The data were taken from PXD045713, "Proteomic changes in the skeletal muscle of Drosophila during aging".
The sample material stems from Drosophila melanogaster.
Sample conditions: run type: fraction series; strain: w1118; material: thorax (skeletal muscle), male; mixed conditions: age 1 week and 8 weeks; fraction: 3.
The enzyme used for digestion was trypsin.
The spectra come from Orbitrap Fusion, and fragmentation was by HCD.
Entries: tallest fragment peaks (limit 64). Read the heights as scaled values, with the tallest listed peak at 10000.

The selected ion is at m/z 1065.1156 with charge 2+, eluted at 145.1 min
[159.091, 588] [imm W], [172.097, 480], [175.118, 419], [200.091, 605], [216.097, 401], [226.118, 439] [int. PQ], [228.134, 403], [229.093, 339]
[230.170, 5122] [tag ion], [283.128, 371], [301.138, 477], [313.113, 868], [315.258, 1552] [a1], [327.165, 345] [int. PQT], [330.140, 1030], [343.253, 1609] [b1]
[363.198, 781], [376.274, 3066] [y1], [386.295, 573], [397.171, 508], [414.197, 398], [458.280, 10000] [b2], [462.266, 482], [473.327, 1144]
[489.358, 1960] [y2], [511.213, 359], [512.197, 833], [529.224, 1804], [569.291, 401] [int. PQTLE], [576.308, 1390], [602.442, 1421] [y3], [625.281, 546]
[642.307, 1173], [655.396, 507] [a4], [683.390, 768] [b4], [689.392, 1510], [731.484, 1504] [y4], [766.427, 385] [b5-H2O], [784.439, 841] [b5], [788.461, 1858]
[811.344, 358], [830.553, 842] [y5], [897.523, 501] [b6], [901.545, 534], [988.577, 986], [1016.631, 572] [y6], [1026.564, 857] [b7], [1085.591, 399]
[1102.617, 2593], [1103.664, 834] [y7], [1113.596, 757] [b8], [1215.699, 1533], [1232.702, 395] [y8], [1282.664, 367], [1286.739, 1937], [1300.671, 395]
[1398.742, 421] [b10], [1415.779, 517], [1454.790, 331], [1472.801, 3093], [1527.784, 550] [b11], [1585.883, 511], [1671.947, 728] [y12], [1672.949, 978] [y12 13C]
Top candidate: (+229.16)-IDPQTLESWVEILK(+229.16) (very strong, 99%)
Modifications: a TMT 6/10/11-plex tag on the N-terminus and a TMT 6/10/11-plex tag on K14 | Formula: C93[13C]8H163N19[15N]2O28 | Calculated monoisotopic mass: 2128.2186 Da | Error: -0.9 ppm | Bonds covered: 12 of 13 | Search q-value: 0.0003 | Source protein: UDP-N-acetylglucosamine--peptide N-acetylglucosaminyltransferase 110 kDa subunit (sxc, Q7KJA9)